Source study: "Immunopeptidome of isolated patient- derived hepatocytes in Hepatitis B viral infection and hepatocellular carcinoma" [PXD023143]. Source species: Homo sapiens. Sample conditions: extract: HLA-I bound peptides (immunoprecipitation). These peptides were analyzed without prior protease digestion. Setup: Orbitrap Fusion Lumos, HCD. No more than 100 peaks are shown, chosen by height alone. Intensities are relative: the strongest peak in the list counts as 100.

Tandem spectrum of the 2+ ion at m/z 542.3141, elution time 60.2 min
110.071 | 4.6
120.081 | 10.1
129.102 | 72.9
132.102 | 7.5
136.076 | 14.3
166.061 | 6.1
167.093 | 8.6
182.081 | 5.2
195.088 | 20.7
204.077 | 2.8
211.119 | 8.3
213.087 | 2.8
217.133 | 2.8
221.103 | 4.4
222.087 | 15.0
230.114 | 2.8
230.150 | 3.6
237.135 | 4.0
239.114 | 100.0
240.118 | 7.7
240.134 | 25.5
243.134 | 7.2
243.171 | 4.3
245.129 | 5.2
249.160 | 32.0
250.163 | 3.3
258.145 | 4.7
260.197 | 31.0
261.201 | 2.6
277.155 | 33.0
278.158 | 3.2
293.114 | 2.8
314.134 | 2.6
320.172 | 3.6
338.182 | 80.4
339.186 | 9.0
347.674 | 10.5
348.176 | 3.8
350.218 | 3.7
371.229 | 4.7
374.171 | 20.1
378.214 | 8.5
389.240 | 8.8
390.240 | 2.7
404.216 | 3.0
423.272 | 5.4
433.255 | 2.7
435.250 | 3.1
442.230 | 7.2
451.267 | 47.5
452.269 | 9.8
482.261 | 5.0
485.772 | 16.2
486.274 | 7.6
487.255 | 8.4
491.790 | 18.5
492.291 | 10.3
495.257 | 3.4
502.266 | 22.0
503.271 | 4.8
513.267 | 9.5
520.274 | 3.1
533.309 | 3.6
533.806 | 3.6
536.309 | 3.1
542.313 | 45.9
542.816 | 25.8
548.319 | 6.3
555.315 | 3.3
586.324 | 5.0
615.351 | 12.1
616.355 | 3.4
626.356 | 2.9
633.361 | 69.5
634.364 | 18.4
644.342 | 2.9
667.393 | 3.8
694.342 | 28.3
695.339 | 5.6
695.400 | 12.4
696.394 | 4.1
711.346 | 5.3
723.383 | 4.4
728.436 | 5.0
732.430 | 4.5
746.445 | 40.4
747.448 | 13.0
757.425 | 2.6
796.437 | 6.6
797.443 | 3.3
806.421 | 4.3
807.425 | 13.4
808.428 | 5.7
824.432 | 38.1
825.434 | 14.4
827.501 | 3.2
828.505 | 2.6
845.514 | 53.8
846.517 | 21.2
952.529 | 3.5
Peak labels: y1 132.102, y2 260.197, y3 389.240, y4 536.309, y5 633.361, y6 746.445, y7 845.514, y8^2 491.790, b2 239.114, b3 338.182, b4 451.267, b5 548.319, b7 824.432, b8 952.529, y2-17 243.171, y3-18 371.229, y5-18 615.351, y6-18 728.436, y7-18 827.501, b2-18 221.103, b3-18 320.172, b4-18 433.255, b4-18^2 217.133, b7-18 806.421, a2 211.119, a4 423.272, a7 796.437, precursor-18^2 533.309, precursor-17^2 533.806, precursor^2 542.313, int. EK-28 230.150, int. HV 237.135, int. EK-18 240.134, int. PF 245.129, int. EK 258.145, int. HVL 350.218, int. PFE 374.171, int. LPFE 487.255, int. PFEK 502.266, immonium H 110.071, immonium F 120.081, b2 isotope 240.118, y2 isotope 261.201, b3 isotope 339.186, y3 isotope 390.240, b4 isotope 452.269, y8^2 isotope 492.291, int. PFEK isotope 503.271, precursor^2 isotope 542.816, y5-18 isotope 616.355, y5 isotope 634.364, y6 isotope 747.448, a7 isotope 797.443, b7 isotope 825.434, y7-18 isotope 828.505, y7 isotope 846.517
Sequence: THVLPFEKI 99%
Mods: none
Formula: C52H82N12O13
Theoretical neutral mass: 1082.6124 Da
Explained intensity: 68%
Backbone bonds with an ion: 8 of 8
Order not shown by the fragments: none